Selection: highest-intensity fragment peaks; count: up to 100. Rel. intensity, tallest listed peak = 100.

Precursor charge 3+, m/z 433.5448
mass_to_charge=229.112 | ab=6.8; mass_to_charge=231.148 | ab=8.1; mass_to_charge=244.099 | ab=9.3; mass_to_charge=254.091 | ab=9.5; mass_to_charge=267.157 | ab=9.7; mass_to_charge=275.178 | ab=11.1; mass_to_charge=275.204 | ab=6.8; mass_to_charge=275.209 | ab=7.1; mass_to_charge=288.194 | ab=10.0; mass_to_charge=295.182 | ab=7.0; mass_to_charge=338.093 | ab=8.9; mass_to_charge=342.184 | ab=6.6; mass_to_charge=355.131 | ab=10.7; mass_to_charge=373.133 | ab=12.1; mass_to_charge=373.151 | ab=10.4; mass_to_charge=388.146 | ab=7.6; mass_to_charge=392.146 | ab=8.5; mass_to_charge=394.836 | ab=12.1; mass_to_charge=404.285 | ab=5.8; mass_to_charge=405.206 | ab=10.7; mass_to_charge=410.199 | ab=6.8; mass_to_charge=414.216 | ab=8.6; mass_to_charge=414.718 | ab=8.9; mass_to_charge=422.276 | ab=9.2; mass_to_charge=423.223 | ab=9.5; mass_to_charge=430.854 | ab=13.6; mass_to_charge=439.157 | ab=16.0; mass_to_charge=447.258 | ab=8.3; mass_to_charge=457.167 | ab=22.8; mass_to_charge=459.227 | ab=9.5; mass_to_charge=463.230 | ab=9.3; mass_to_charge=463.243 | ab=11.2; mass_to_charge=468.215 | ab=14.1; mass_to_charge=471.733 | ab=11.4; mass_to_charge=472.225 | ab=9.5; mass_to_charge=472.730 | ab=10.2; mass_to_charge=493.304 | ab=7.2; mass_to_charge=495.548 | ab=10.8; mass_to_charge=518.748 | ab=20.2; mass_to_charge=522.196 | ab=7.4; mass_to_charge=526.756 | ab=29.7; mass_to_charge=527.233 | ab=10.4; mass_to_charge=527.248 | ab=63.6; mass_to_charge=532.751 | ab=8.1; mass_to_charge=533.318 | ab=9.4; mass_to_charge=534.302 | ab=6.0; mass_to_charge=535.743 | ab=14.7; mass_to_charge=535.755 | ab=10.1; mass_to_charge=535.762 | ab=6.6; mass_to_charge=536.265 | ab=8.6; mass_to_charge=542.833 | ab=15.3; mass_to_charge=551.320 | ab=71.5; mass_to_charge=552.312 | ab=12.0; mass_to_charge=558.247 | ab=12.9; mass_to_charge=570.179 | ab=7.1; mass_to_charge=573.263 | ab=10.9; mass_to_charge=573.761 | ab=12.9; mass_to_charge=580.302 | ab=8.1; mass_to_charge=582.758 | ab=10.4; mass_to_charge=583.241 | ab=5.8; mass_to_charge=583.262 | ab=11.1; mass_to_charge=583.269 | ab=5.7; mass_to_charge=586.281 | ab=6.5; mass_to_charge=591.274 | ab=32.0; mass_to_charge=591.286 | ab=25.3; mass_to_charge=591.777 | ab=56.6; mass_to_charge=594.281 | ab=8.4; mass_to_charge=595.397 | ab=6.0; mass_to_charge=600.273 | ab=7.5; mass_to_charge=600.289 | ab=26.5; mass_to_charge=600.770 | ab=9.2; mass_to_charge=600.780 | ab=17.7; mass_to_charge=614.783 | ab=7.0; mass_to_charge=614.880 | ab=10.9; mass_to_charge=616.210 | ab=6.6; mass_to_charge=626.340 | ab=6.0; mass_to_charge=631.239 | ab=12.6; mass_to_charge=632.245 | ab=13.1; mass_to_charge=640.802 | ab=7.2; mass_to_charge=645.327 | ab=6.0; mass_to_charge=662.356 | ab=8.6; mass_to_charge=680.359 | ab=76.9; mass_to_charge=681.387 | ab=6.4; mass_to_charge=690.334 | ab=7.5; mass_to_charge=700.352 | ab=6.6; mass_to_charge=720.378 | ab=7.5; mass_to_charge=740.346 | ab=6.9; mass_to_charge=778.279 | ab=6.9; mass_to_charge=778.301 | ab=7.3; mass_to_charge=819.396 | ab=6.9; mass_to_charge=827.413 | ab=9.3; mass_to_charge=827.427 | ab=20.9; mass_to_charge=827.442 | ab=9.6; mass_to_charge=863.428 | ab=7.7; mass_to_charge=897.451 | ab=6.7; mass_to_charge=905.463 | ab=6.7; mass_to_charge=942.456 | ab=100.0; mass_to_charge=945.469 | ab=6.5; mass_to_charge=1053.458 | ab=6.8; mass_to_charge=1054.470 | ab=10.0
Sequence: VEQDFEEFKK, 0.99
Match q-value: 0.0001; From protein: Tetratricopeptide repeat protein (NEF87_004034, A0ABY6HYW2); Residues: 1843-1852
Ion assignments: 267.157: y4-H2O^2+, 275.209: y2, 373.133: internal EQD, 392.146: internal DFE, 405.206: y6-H2O^2+, 414.216: y6^2+, 414.718: y6^2+ isotope, 422.276: y3, 471.733: y7^2+, 526.756: y8-H2O^2+, 527.248: y8-NH3^2+, 533.318: y4-H2O, 534.302: y4-NH3, 535.762: y8^2+, 536.265: y8^2+ isotope, 551.320: y4, 591.274: y9-H2O^2+, 591.777: y9-NH3^2+, 600.289: y9^2+, 662.356: y5-H2O, 680.359: y5, 827.427: y6, 942.456: y7

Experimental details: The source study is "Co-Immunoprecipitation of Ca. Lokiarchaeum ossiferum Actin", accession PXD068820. Source species: Candidatus Lokiarchaeum ossiferum. Mild formaldehyde crosslinking, detergent lysis, anti-Lokiactin or IgG magnetic-bead IP; on-bead LysC/trypsin digestion, C18 StageTips; nanoLC (Aurora C18, 60 min gradient) on timsTOF HT in DDA-PASEF mode; FragPipe label-free quantification. The sample: material: formaldehyde-crosslinked cell lysate; treatment: anti-Lokiactin antibody pull-down; extract: immunoprecipitation, on-bead digest. The proteins had been digested by trypsin. The data come from timsTOF HT.